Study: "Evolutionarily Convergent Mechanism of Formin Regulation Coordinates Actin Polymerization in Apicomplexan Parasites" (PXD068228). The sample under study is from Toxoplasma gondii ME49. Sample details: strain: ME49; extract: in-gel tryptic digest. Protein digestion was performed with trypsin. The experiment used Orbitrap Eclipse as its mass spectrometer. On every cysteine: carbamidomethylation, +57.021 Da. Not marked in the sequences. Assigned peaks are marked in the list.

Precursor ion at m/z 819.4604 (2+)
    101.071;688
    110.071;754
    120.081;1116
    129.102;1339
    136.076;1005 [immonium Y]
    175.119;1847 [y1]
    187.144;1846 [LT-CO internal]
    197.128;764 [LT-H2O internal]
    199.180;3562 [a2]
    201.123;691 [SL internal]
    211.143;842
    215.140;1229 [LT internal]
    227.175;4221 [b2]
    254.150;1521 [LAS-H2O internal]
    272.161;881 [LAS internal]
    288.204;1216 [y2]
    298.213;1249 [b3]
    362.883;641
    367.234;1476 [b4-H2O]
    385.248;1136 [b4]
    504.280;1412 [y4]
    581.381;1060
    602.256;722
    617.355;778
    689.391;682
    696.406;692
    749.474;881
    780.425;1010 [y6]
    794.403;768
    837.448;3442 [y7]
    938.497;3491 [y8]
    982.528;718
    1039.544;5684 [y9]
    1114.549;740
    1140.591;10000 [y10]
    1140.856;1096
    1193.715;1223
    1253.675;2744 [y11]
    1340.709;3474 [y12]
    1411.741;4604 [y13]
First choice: ILASLTTTGYISELR [99%]
Molecular formula: C73H124N18O24
Calculated mass: 1636.9036 Da
Precursor mass error: +1.6 ppm
Bond coverage: 11 of 14
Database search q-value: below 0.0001
Protein: Peptidase M16 inactive domain-containing protein (TGME49_227948, S8G6E0)
Residues: 934-948
Protein's organism: Toxoplasma gondii
Order taken from the database: Y10-I11, S12-E13